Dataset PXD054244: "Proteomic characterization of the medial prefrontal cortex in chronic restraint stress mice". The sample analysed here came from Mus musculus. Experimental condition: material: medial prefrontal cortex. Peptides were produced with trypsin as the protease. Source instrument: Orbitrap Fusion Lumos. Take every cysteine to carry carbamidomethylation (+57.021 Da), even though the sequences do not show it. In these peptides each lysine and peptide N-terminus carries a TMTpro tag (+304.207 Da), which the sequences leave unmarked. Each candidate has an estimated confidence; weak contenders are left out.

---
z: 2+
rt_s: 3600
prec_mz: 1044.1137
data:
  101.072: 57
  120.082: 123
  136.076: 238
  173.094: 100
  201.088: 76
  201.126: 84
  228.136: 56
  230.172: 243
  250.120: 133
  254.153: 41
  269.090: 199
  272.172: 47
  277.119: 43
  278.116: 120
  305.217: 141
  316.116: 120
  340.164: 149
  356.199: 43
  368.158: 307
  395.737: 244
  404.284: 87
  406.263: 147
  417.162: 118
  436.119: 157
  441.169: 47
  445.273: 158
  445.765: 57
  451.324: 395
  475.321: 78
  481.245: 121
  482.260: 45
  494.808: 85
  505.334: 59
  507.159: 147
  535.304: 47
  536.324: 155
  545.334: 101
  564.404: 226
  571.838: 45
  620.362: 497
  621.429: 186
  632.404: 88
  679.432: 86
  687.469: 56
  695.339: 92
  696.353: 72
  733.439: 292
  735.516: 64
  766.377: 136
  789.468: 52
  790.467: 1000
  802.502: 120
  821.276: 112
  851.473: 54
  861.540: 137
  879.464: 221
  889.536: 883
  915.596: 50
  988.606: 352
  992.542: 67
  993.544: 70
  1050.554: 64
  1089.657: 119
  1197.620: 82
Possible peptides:
* TECALLGFVLDLK, 99%
Modifications: only the fixed ones
Monoisotopic mass: 2086.1993 Da
Intensity explained: 18%
Backbone bonds with an ion: 9 of 12
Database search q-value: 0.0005
Taxon: Mus musculus
Measured neutral mass: 2086.213 Da
Peak assignments: 120.08 is immonium F, 305.22 is intact tag, 406.26 is b1, 451.32 is y1, 535.30 is b2, 564.40 is y2, 679.43 is y3, 695.34 is b3, 766.38 is b4, 879.46 is b5, 992.54 is b6, 993.54 is b6 iso1